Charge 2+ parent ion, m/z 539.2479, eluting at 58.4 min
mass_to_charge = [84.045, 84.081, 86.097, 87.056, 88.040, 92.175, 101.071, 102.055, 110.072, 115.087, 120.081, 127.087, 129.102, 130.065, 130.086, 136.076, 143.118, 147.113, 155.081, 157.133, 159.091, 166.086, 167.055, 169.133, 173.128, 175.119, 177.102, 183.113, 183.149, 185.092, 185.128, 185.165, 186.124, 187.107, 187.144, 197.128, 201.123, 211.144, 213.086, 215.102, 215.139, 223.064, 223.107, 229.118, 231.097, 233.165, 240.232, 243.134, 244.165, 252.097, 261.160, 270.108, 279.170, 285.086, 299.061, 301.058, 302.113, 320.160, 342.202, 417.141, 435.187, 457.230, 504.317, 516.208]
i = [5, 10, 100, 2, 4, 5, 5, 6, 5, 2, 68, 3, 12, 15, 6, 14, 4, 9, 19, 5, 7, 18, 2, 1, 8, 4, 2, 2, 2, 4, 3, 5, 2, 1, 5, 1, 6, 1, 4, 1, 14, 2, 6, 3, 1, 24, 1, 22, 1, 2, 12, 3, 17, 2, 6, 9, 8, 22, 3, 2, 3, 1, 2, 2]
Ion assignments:
| m/z | ion |
|---|---|
| 84.045 | imm(E-H2O) |
| 86.097 | imm(L/I) |
| 88.040 | imm(D) |
| 102.055 | imm(E) |
| 120.081 | imm(F) |
| 127.087 | internal PG-CO |
| 155.081 | internal PG |
| 159.091 | imm(W) |
| 166.086 | y1 |
| 185.092 | internal DP-CO |
| 187.107 | internal VD-CO |
| 201.123 | internal EV-CO |
| 213.086 | internal DP |
| 215.102 | internal VD |
| 215.139 | a2 |
| 223.107 | y2 |
| 229.118 | internal EV |
| 243.134 | b2 |
| 270.108 | internal DPG |
| 302.113 | internal DW |
| 320.160 | y3 |
| 342.202 | b3 |
| 417.141 | internal DWD |
| 435.187 | y4 |
| 457.230 | b4 |
| 516.208 | internal VDWD |
Suggested sequence: IEVDWDPGF
Confidence: 0.99
Other possibilities: nothing close
Mods: none
Calculated monoisotopic mass: 1076.4815 Da
Species: Aliivibrio salmonicida
Observed mass: 1076.481 Da
Order not fixed by the main ion series: I1-E2

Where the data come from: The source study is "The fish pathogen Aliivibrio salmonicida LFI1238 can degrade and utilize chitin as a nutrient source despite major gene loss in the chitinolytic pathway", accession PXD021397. Biological source: Aliivibrio salmonicida LFI1238. Sample details: strain: LFI1238; medium: minimal medium with 1% beta-chitin as sole carbon source; time: mid-exponential phase. Proteins were proteolysed with trypsin. Acquired on Q Exactive with HCD.